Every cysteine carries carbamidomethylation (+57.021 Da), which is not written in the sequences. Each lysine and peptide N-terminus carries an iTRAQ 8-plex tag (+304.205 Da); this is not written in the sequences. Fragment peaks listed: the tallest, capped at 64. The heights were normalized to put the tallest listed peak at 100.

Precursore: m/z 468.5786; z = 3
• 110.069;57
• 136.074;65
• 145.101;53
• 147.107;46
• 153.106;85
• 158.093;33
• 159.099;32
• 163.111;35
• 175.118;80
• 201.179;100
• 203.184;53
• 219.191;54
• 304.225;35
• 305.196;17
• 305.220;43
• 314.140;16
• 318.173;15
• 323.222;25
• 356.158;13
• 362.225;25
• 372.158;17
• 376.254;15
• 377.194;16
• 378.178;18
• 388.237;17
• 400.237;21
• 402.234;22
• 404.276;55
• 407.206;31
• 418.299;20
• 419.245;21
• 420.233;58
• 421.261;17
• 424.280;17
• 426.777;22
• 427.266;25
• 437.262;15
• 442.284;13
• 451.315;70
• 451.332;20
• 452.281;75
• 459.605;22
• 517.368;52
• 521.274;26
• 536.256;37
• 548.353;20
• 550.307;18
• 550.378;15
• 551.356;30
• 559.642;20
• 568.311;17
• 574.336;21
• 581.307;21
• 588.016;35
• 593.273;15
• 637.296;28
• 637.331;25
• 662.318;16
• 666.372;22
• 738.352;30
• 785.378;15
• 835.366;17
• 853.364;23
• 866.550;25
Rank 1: FVDTTEMTR, 99%
Mods: only the fixed ones | Chemical formula: C53[13C]7H98N15[15N]O20S | Explained intensity: 21% | Bonds covered: 7 of 8 | Residues the ladder does not order: M7-T8
Annotated peaks:
* 175.118 = y1
* 452.281 = b1
* 536.256 = y4
* 158.093 = y1-NH3
* 407.206 = y3
* 738.352 = y6
* 551.356 = b2
* 637.296 = y5
* 853.364 = y7
* 666.372 = b3
* 424.280 = a1
* 835.366 = y7-H2O

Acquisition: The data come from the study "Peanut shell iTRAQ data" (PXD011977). In terms of species, the sample is from Arachis hypogaea. Conditions of this sample: run type: fraction series; material: shell; extract: high-pH reversed-phase peptide fraction; itraq channels: mixed treatment conditions. Proteolysis was carried out with trypsin. Spectra from TripleTOF 5600.